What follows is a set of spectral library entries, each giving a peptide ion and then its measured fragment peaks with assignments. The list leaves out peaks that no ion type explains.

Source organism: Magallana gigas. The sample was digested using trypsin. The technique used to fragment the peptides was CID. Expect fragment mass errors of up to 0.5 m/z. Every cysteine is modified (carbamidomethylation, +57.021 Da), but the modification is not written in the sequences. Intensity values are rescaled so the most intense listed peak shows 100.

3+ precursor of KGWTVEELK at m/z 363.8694
{147.20, 3.81} (y1)
{259.88, 11.16} (y4 2+)
{277.79, 42.38} (b5-H2O 2+)
{286.79, 44.24} (b5 2+)
{389.33, 4.41} (y3)
{455.25, 9.21} (b4-H2O)
{456.43, 1.76} (b4-H2O M+1)
{473.28, 21.29} (b4)
{474.27, 3.16} (b4 M+1)
{518.28, 100.00} (y4)
{519.28, 15.72} (y4 M+1)
{572.34, 6.65} (b5)
{573.45, 1.70} (b5 M+1)
{617.46, 2.37} (y5)
How sure: 0.99

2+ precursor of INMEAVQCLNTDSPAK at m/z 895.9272
{315.28, 14.05} (y3)
{402.34, 14.93} (y4)
{517.27, 9.76} (y5)
{542.23, 8.31} (b5-NH3)
{559.32, 9.60} (b5)
{618.35, 18.01} (y6)
{641.39, 15.90} (b6-NH3)
{658.32, 27.90} (b6)
{732.45, 43.36} (y7)
{733.40, 10.11} (y7 M+1)
{758.41, 8.58} (a7)
{769.45, 9.46} (b7-NH3)
{782.54, 31.97} (y14 2+)
{786.39, 18.02} (b7)
{839.56, 8.20} (y15 2+)
{845.44, 20.45} (y8)
{846.39, 9.62} (y8 M+1)
{886.55, 77.74} (precursor-H2O 2+)
{946.53, 8.69} (b8)
{1005.48, 66.79} (y9)
{1006.49, 26.69} (y9 M+1)
{1059.43, 16.80} (b9)
{1115.52, 10.66} (y10-H2O)
{1116.50, 27.58} (y10-NH3)
{1117.51, 9.96} (y10-NH3 M+1)
{1133.55, 100.00} (y10)
{1134.56, 37.55} (y10 M+1)
{1173.56, 10.68} (b10)
{1232.59, 34.74} (y11)
{1233.61, 16.75} (y11 M+1)
{1274.63, 8.67} (b11)
{1303.65, 31.73} (y12)
{1304.59, 15.03} (y12 M+1)
{1389.72, 15.07} (b12)
{1432.78, 9.90} (y13)
{1476.63, 9.96} (b13)
How sure: 0.99